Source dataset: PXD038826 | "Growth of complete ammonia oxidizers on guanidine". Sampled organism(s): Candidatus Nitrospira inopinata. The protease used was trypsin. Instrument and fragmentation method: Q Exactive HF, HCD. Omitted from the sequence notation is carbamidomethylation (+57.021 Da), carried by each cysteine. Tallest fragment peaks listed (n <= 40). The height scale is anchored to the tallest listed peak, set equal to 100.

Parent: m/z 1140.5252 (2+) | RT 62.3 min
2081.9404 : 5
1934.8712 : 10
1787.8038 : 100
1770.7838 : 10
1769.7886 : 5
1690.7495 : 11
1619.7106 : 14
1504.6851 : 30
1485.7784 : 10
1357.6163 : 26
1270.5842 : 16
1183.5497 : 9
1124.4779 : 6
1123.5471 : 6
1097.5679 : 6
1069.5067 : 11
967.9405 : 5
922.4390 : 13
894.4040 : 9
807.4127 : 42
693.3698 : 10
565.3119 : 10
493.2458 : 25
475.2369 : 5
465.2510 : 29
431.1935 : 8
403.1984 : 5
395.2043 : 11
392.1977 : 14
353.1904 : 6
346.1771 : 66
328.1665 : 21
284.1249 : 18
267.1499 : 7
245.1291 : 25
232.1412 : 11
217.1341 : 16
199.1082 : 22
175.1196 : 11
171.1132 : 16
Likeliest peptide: TPFFPADFSSNFDNGAGLYGR (near certain)
Mods: none
Formula: C105H142N26O32
Theoretical neutral mass: 2279.0283 Da
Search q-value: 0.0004
Protein: Short chain amide porin (NITINOP_3364, A0A0S4KWX2)
Location: 162-182
Taxon: Candidatus Nitrospira
Matched peaks: {"171.1132": "a2", "175.1196": "y1", "199.1082": "b2", "217.1341": "int PF-CO", "232.1412": "y2", "245.1291": "int PF", "284.1249": "int PAD", "328.1665": "b3-H2O", "346.1771": "b3", "392.1977": "int PFF", "395.2043": "y3", "431.1935": "int FPAD", "465.2510": "a4", "475.2369": "b4-H2O", "493.2458": "b4", "565.3119": "y5", "693.3698": "y7", "807.4127": "y8", "894.4040": "y17++", "922.4390": "y9", "967.9405": "y18++", "1069.5067": "y10", "1183.5497": "y11", "1270.5842": "y12", "1357.6163": "y13", "1504.6851": "y14", "1619.7106": "y15", "1690.7495": "y16", "1769.7886": "y17-H2O", "1770.7838": "y17-NH3", "1787.8038": "y17", "1934.8712": "y18", "2081.9404": "y19"}